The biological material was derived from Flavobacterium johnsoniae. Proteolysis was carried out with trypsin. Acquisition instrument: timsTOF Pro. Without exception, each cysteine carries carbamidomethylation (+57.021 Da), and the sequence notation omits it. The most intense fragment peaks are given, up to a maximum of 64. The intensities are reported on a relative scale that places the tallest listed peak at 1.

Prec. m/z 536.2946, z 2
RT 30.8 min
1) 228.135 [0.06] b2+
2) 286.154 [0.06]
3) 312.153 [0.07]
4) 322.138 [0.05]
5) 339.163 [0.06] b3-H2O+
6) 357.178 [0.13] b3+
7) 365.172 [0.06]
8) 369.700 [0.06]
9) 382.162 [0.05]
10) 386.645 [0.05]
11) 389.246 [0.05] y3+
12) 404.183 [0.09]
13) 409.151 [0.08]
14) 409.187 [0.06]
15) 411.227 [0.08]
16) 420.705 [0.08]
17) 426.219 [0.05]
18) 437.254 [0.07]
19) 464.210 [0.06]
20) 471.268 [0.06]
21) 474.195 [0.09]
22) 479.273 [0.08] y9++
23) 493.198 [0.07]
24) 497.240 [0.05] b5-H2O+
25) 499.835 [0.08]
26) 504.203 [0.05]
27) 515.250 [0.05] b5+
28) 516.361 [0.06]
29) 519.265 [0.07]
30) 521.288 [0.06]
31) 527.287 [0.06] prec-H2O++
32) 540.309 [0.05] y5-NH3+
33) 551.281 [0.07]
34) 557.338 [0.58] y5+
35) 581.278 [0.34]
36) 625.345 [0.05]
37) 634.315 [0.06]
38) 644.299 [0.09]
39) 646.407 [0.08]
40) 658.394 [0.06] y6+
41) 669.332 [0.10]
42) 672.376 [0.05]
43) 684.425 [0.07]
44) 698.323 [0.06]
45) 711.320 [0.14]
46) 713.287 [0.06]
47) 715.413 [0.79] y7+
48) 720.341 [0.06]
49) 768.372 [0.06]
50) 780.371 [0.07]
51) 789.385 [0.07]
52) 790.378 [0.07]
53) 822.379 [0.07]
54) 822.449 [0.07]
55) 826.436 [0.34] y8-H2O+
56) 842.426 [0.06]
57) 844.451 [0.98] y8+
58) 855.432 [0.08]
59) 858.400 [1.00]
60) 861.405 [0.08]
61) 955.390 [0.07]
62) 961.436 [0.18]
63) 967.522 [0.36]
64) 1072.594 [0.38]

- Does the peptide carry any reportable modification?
  No, none to report.

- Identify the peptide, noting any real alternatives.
  1. NLEGTPALTR (99%)

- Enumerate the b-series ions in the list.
  b2, b3 and b5.

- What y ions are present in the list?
  y3, y5, y6, y7, y8 and y9.